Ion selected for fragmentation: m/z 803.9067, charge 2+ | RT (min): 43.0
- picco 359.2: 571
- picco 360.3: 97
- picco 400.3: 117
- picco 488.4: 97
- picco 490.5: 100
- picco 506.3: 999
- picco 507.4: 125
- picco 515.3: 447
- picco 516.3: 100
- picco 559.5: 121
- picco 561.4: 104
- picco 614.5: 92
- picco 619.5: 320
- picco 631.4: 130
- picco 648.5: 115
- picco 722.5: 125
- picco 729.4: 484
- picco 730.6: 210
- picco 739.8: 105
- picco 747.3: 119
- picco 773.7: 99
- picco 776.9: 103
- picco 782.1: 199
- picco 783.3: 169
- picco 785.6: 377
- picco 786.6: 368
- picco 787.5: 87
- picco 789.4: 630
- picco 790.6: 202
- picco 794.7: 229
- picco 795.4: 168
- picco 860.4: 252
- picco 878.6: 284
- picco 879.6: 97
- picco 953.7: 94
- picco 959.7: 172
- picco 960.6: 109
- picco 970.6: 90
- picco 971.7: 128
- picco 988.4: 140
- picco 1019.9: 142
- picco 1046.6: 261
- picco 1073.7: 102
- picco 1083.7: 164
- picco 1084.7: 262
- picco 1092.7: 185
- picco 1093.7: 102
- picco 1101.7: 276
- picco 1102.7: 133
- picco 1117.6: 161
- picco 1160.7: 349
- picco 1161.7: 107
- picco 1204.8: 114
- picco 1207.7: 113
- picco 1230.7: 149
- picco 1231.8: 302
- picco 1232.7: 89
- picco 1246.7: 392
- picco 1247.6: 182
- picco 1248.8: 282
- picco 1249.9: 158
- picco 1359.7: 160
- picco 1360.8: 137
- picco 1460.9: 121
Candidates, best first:
- SSNSASNGIGIIFPDK (99%)
Modifications: none
Calculated mass: 1605.7999 Da
Precursor mass error: -0.6 ppm
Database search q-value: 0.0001
From protein: Uncharacterized protein (Tb08.5H5.480, Q57UJ2)
Protein's organism: Trypanosoma brucei
Measured neutral mass: 1605.799 Da
Order not fixed by the main ion series: S1-S4, G8-I9, G10-I11, P14-D15
What each peak is: y4 506.3 | y7 789.4 | y3 359.2 | y11 1160.7 | y5 619.5 | y12 1231.8 | b13 1248.8 | b12 1101.7 | b12-NH3 1084.7 | y9 959.7 | b12-H2O 1083.7 | b13 iso1 1249.9 | b13-H2O 1230.7 | b11 988.4 | b12 iso1 1102.7 | b7-NH3 631.4 | y4 iso1 507.4 | b15 1460.9 | b7 648.5 | y9 iso1 960.6 | y11 iso1 1161.7 | y10 1073.7 | y4-H2O 488.4 | y3 iso1 360.3 | b11-H2O 970.6 | y12 iso1 1232.7

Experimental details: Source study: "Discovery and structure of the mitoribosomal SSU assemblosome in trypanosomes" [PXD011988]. The sample was prepared from Trypanosoma brucei brucei TREU927. The sample: strain: TREU927; material: affinity-purified mitoribosomal small subunit assembly intermediate. Enzymatic digestion was performed using trypsin. Acquisition was done on LTQ Orbitrap Elite. Expect fragment mass errors of up to 0.5 m/z.